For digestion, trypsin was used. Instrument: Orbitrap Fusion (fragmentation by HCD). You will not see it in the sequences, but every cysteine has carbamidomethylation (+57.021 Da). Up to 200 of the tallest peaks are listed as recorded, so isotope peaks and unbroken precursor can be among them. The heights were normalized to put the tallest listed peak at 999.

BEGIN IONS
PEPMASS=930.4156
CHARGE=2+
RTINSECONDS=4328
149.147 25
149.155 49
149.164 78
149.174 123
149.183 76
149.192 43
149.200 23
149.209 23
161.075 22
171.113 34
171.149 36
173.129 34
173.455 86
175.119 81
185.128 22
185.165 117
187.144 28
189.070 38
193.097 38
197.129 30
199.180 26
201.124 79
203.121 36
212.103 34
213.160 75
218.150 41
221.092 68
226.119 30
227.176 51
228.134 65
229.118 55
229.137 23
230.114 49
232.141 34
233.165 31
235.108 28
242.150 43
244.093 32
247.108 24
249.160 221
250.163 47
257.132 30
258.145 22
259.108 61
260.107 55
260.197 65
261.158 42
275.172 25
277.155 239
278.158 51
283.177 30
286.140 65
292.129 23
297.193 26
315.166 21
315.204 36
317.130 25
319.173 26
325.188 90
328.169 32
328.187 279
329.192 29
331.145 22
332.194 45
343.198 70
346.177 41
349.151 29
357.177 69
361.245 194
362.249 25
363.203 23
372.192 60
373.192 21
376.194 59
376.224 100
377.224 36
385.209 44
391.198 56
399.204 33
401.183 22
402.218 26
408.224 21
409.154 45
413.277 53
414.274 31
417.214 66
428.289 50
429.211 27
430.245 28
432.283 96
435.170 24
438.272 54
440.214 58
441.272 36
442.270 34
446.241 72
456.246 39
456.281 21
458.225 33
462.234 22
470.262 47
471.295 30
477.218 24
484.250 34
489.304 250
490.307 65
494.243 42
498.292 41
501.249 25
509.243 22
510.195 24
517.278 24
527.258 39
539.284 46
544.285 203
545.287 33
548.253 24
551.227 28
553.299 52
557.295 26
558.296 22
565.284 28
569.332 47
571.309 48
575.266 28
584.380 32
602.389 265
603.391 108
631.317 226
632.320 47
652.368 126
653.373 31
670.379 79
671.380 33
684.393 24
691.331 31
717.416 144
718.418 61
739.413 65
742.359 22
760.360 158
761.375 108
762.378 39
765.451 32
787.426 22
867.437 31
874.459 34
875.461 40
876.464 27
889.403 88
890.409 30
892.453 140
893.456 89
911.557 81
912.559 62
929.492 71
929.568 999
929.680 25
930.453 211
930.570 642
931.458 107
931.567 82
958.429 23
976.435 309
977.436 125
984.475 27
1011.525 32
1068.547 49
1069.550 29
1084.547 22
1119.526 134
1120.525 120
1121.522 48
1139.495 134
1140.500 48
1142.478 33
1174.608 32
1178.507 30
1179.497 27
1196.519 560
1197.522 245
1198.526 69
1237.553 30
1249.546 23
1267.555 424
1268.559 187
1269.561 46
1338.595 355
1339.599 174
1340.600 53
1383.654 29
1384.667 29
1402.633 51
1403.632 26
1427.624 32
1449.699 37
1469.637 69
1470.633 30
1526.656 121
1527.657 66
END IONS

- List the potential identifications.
  1) YGIGMAAGYSEESPAGSGR, high, 99%

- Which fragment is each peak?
  175.119 [y1], 193.097 [a2], 221.092 [b2], 226.119 [int. PAG], 228.134 [int. GIG], 229.137 [int. GIG M+1], 232.141 [y2], 260.107 [int. GMA], 292.129 [int. AGY], 319.173 [y3], 331.145 [int. GMAA], 363.203 [a4], 373.192 [int. IGMA], 376.194 [y4], 391.198 [b4], 527.258 [y6-NH3], 544.285 [y6], 545.287 [y6 M+1], 575.266 [b6-H2O], 631.317 [y7], 632.320 [y7 M+1], 760.360 [y8], 889.403 [y9], 890.409 [y9 M+1], 958.429 [y10-H2O], 976.435 [y10], 977.436 [y10 M+1], 1139.495 [y11], 1140.500 [y11 M+1], 1178.507 [y12-H2O], 1179.497 [y12-NH3], 1196.519 [y12], 1197.522 [y12 M+1], 1198.526 [y12 M+2], 1249.546 [y13-H2O], 1267.555 [y13], 1268.559 [y13 M+1], 1269.561 [y13 M+2], 1338.595 [y14], 1339.599 [y14 M+1], 1340.600 [y14 M+2], 1469.637 [y15], 1470.633 [y15 M+1], 1526.656 [y16], 1527.657 [y16 M+1]

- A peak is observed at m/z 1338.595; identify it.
  The ion y14 accounts for m/z 1338.595: the last 14 residues (AAGYSEESPAGSGR), charge 1+.

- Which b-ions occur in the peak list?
  b2 and b4.

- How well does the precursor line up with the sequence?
  A theoretical m/z of 930.4151 puts the error at +0.6 ppm.